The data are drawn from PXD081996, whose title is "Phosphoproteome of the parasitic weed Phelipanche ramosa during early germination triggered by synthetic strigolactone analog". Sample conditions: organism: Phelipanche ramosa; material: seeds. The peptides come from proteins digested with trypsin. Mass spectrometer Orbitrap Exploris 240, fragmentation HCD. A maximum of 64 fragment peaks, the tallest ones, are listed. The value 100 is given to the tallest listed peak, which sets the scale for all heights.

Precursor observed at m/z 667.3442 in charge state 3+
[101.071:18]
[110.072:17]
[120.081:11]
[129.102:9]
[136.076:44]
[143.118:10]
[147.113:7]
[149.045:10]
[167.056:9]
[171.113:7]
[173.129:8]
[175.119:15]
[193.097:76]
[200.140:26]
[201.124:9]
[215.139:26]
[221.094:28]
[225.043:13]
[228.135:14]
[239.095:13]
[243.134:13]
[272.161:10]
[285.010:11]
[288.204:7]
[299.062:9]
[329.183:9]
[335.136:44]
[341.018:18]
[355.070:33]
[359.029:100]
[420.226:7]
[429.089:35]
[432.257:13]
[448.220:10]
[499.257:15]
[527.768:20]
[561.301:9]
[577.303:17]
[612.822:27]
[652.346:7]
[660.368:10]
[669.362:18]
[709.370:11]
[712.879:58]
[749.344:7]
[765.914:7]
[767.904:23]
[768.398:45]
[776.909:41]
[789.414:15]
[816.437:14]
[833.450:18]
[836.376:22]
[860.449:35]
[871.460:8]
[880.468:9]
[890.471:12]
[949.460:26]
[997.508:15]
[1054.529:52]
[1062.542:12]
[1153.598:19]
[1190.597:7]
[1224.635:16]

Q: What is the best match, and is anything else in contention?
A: GYNIQSLAVGHAEVEGLSR [confident, 99%]

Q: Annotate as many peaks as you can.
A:
| m/z | ion |
|---|---|
| 101.071 | immonium Q |
| 110.072 | immonium H |
| 136.076 | immonium Y |
| 143.118 | int AV-CO |
| 171.113 | int AV |
| 173.129 | int SL-CO |
| 175.119 | y1 |
| 193.097 | a2 |
| 200.140 | int NI-CO |
| 201.124 | int SL |
| 221.094 | b2 |
| 228.135 | int NI |
| 272.161 | int SLA |
| 329.183 | int IQS |
| 335.136 | b3 |
| 420.226 | a4 |
| 432.257 | y4 |
| 448.220 | b4 |
| 499.257 | y9^2+ |
| 527.768 | y10^2+ |
| 561.301 | y5 |
| 577.303 | y11^2+ |
| 612.822 | y12^2+ |
| 660.368 | y6 |
| 669.362 | y13^2+ |
| 712.879 | y14^2+ |
| 767.904 | y15-H2O^2+ |
| 768.398 | y15-NH3^2+ |
| 776.909 | y15^2+ |
| 789.414 | y7 |
| 833.450 | y16^2+ |
| 860.449 | y8 |
| 890.471 | y17^2+ |
| 997.508 | y9 |
| 1054.529 | y10 |
| 1153.598 | y11 |
| 1224.635 | y12 |

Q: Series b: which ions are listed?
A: b2, b3 and b4.